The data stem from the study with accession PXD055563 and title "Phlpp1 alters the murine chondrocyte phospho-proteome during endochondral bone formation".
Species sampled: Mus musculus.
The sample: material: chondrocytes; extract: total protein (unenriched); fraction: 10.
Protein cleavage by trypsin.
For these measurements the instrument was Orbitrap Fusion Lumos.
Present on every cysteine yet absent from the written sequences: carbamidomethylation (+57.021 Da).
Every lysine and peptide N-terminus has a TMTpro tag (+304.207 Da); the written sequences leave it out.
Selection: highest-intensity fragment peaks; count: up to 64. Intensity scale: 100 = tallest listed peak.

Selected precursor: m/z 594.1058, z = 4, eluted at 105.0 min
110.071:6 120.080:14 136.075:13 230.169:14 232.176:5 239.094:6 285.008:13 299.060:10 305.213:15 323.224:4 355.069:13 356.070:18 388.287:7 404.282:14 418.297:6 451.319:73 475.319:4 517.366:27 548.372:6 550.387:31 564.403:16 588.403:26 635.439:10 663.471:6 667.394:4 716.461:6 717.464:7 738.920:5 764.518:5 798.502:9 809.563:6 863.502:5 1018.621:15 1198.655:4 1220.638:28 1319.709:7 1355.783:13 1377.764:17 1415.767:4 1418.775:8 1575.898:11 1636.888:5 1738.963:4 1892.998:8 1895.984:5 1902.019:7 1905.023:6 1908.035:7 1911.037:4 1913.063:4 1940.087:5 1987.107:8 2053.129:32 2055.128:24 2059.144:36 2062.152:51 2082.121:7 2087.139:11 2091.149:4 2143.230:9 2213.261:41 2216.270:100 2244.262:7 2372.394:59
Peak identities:
| m/z | ion |
|---|---|
| 136.075 | imm(Y) |
| 305.213 | whole tag |
| 451.319 | y1 |
| 564.403 | y2 |
| 635.439 | y3 |
| 738.920 | b8++ |
| 798.502 | y4 |
| 1377.764 | b7 |
| 1575.898 | b9 |
| 1636.888 | y12 |
| 1738.963 | b10 |
Best hit: KTVTAMDVVYALK, carrying a sodium ion in place of a proton (+21.982 Da) at an undetermined site, probable, 90%